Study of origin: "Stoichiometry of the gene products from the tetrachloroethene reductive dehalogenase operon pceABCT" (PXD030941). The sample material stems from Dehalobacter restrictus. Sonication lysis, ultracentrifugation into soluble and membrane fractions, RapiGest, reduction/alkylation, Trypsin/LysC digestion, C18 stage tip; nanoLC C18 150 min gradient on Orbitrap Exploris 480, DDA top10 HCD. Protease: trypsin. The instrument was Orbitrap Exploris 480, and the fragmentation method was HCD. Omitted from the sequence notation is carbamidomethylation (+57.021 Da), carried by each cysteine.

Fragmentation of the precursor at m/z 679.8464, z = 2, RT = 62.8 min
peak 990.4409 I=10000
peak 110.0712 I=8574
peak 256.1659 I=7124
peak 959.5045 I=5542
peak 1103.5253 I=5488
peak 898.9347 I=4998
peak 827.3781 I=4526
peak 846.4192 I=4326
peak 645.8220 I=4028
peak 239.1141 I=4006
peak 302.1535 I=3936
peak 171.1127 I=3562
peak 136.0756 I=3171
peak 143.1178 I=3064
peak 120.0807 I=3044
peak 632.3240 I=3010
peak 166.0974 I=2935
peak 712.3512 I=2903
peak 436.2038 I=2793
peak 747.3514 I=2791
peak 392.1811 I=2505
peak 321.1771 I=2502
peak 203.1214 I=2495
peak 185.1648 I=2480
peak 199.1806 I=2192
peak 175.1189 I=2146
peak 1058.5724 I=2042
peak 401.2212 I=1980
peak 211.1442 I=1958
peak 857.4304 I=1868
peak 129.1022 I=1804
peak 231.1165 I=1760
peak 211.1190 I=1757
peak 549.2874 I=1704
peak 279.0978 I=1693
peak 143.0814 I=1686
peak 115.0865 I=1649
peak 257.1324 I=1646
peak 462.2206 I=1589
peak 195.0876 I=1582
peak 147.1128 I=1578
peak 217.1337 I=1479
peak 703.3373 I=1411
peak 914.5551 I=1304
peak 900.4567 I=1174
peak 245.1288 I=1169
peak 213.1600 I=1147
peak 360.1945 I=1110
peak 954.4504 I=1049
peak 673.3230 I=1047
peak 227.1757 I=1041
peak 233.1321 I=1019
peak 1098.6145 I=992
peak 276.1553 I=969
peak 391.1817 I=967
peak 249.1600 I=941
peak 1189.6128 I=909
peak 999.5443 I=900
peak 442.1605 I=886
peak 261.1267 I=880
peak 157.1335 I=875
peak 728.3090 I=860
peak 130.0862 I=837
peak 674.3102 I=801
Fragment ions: 990.4409 = y8, 256.1659 = b3, 1103.5253 = y9, 827.3781 = y7, 136.0756 = immonium Y, 712.3512 = y6, 436.2038 = y4, 392.1811 = int(LYD), 321.1771 = y3, 129.1022 = y1-H2O, 549.2874 = y5, 143.0814 = b2, 115.0865 = a2, 147.1128 = y1, 442.1605 = int(YDY), 130.0862 = y1-NH3
Assignment: AAILYDYLDSSK
How sure: almost certain
PTMs: none | Elemental formula: C62H95N13O21 | Intensity explained: 33% | Protein: Phosphoserine aminotransferase (serC, A0A857DEW4) | Location: 271-282 | Observed mass: 1357.678 Da | Order not shown by the fragments: none
Likely co-fragmented peptide: AVMVIVDGLADEK/2 at m/z 680.36, with 171.1127 = b2, 276.1553 = y2, 302.1535 = b3, 391.1817 = y3, 401.2212 = b4, 462.2206 = y4, 632.3240 = y6, 747.3514 = y7, 846.4192 = y8, 959.5045 = y9, 1058.5724 = y10, 1189.6128 = y11